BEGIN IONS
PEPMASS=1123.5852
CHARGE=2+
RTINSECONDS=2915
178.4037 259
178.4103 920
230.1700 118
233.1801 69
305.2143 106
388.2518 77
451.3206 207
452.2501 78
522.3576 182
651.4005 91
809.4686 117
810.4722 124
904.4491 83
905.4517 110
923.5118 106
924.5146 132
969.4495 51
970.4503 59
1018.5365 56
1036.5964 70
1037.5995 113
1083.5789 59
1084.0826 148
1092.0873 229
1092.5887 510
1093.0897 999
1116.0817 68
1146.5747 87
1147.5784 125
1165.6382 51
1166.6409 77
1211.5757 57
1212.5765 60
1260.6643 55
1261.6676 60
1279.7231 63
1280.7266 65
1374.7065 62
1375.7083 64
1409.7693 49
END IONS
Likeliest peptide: (tmtpro)-M(ox)SGGWELELNGTEAK(tmtpro)
Estimated probability: 0.90
Cleavages seen: 8 of 14 | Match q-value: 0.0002 | From protein: Complement component 1 Q subcomponent-binding protein, mitochondrial (C1QBP, Q07021) | Residues: 105-119 | Residues whose order the peaks leave open: S2-L7, G11-T12
Ions assigned: y1+ (451.3206) | y2+ (522.3576) | y3+ (651.4005) | y5+ (809.4686) | y6+ (923.5118) | y7+ (1036.5964) | y8+ (1165.6382) | b1+ (452.2501) | b6-CH4SO+ (904.4491) | b8-CH4SO+ (1146.5747) | cleaved tag (305.2143)

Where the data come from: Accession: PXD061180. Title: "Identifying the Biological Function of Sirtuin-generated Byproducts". The sample under study is from Homo sapiens. Sample details: strain: HCT116; material: cell lysate; extract: soluble fraction after 48-58 °C heat gradient; multiplexed treatments: water control, O-acetyl-ADP-ribose, ADP-ribose, nicotinamide, NAD, AMP (1 mM each). Peptides were produced with trypsin as the protease. Spectra were acquired by HCD fragmentation; the instrument was Orbitrap Fusion Lumos.